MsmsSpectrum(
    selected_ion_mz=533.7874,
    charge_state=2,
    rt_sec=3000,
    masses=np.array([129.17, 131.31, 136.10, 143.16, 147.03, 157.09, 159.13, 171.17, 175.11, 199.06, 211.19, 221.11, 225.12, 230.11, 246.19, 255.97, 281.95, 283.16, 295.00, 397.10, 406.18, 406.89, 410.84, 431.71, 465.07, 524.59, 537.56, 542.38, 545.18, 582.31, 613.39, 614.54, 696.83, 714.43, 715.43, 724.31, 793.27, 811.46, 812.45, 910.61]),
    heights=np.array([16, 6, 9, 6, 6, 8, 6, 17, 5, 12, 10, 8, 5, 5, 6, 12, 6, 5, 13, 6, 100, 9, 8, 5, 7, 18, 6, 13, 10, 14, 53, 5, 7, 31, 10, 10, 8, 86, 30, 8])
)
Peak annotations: {"175.11": "y(1) +R", "542.38": "y(4) +GFY", "613.39": "y(5) +A", "714.43": "y(6) +T", "811.46": "y(7) +P", "406.18": "y(7) 2+", "910.61": "y(8) +V", "255.97": "b(3) +VGV", "582.31": "b(7)", "129.17": "a(2)", "136.10": "imm Y", "614.54": "y(5) iso1", "715.43": "y(6) iso1", "812.45": "y(7) iso1"}
Hits:
* VGVPTAGFYR (confidence 99%)
Mods: none
Elemental formula: C50H75N13O13
Intensity explained: 65%
Protein: 1,4-alpha-glucan branching enzyme GlgB (glgB, A0A1S1PA53)
Location: 724-733
Measured neutral mass: 1065.560 Da

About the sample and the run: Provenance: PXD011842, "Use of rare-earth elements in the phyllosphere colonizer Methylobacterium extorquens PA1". Taxon: Methylorubrum extorquens PA1. Recorded for this sample: strain: PA1; material: bacterial cells; setting: in planta (Arabidopsis thaliana phyllosphere). The proteins underwent trypsin digestion. Acquisition details: instrument Orbitrap Fusion, fragmentation HCD. Expect fragment mass errors of up to 0.5 m/z.